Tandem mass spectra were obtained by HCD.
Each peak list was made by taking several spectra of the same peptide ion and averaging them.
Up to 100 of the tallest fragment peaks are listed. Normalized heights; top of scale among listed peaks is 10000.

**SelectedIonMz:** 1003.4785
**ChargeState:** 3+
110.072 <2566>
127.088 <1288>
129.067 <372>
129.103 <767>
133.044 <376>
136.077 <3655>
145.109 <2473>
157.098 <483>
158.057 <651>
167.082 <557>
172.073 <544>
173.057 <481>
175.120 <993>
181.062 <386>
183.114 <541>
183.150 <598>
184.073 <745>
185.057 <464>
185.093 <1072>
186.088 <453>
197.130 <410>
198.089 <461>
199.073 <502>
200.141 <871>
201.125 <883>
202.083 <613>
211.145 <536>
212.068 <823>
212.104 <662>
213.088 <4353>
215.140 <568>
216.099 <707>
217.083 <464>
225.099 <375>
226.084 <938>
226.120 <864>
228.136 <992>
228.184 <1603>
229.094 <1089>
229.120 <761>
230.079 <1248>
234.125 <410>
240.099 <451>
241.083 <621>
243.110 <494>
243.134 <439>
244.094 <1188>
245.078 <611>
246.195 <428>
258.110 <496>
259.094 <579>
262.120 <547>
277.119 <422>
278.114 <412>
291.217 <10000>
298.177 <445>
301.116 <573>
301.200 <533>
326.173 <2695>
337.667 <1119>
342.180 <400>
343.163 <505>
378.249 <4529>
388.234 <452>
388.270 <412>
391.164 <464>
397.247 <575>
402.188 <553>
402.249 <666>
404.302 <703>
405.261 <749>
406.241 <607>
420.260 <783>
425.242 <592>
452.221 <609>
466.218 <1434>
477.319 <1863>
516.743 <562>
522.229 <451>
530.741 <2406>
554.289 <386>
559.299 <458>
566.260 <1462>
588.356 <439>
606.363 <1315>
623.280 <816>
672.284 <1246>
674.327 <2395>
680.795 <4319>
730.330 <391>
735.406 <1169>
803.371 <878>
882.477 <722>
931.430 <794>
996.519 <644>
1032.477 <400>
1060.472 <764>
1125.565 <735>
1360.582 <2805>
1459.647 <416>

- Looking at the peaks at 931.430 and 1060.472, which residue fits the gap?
  Peak-to-peak difference 129.042; matches glutamate (E), residue mass 129.043.

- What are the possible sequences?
  [+144.1021]-REEDEQEANDVPDLVENFEEVSK[+144.1021] (confident, 99%)

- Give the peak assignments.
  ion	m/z
intact tag	145.109
int(PD-CO)	185.093
int(AN)	186.088
int(VP)	197.130
int(DL-CO)	201.125
int(ND-CO)	202.083
int(PD)	213.088
int(EN-CO)	216.099
int(ED-CO)	217.083
int(EN-H2O)	226.084
int(DL)	229.120
int(ND)	230.079
int(NF-CO)	234.125
int(EQ-H2O)	240.099
int(EE-H2O)	241.083
int(EN)	244.094
int(ED)	245.078
int(EQ)	258.110
int(EE)	259.094
int(NF)	262.120
int(FE)	277.119
y1	291.217
int(AND)	301.116
int(PDL)	326.173
b4 2+	337.667
int(VEN)	343.163
y2	378.249
int(ENF)	391.164
b5 2+	402.188
int(VPDL)	425.242
b6 2+	466.218
y3	477.319
b7-NH3 2+	522.229
b7 2+	530.741
int(PDLVE)	554.289
b3	559.299
b8 2+	566.260
y4-H2O	588.356
y4	606.363
b9 2+	623.280
b10-NH3 2+	672.284
b4	674.327
b10 2+	680.795
b11 2+	730.330
y5	735.406
b5	803.371
y6	882.477
b6	931.430
y7	996.519
a7	1032.477
b7	1060.472
y8	1125.565
b10	1360.582
b11	1459.647

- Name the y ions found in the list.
  y1, y2, y3, y4, y5, y6, y7 and y8.

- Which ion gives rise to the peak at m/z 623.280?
  Assignment for m/z 623.280: b9 2+, i.e. the first 9 residues (REEDEQEAN), charge 2+.

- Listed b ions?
  b3, b4, b5, b6, b7, b8, b9, b10 and b11.